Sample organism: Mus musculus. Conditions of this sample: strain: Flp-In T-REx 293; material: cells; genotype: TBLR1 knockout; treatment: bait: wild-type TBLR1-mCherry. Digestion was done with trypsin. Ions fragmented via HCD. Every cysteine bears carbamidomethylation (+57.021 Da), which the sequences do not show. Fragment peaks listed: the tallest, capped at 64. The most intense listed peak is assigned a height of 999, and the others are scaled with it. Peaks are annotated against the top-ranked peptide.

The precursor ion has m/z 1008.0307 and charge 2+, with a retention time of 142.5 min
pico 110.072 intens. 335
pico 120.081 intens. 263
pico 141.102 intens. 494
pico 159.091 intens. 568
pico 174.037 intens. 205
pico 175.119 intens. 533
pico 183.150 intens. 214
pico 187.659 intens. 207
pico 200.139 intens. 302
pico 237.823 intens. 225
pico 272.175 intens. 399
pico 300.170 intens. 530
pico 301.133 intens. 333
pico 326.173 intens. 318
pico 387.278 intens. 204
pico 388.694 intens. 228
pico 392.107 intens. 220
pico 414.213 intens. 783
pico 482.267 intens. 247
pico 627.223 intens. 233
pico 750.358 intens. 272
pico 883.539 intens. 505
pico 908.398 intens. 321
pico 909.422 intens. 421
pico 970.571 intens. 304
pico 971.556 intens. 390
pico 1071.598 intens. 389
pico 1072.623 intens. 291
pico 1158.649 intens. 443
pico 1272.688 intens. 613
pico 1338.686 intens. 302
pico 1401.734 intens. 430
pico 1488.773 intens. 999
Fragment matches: 175.119 (y1), 387.278 (y3), 883.539 (y8), 970.571 (y9), 1071.598 (y10), 1158.649 (y11), 1272.688 (y12), 1401.734 (y13), 1488.773 (y14), 300.170 (b2), 414.213 (b3), 272.175 (a2), 159.091 (Imm-W)
Best match: IWNLSENSTSGPTQLVLR 99%
PTMs: none
Mass error: -0.7 ppm
Intensity explained: 54%
Bonds covered: 11 of 17
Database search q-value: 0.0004
Protein: F-box-like/WD repeat-containing protein TBL1XR1 (Tbl1xr1, Q8BHJ5)
Protein positions: 195-212
Protein's organism: Mus musculus
Order not fixed by the main ion series: I1-W2, G11-L15, V16-L17